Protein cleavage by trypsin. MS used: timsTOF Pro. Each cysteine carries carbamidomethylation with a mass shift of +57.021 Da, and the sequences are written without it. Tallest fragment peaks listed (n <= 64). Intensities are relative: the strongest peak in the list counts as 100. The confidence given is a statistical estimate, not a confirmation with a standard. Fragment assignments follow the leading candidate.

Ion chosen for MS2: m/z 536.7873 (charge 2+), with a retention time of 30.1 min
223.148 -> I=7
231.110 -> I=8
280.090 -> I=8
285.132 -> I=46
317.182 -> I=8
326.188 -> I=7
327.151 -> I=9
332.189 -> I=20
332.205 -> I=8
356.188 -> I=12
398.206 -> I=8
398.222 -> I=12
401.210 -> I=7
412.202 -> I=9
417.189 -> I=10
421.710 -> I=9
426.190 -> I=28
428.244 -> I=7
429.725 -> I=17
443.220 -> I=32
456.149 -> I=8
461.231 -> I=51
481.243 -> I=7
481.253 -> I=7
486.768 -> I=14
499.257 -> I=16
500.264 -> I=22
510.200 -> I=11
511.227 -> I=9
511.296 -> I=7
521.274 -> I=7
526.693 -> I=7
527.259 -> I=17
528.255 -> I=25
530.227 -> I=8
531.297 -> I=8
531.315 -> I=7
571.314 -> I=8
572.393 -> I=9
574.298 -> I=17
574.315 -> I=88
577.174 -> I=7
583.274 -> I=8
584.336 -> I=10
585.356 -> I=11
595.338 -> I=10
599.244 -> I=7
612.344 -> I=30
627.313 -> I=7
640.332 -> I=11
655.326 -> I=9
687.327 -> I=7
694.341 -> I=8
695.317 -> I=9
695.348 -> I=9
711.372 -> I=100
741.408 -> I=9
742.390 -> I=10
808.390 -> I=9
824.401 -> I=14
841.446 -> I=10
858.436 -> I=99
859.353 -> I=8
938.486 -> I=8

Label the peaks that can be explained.
y6: 711.372
y7: 858.436
y5: 574.315
y4: 461.231
FH internal: 285.132
y4-H2O: 443.220
b5: 612.344
y3: 332.189
y7^2: 429.725
FHIE internal: 527.259
b4: 499.257
y6^2: 356.188
y6-NH3: 694.341
b4-H2O: 481.253
LFHI internal: 511.296

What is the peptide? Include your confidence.
TLFHIEQGK
Match confidence: secure
Also possible: -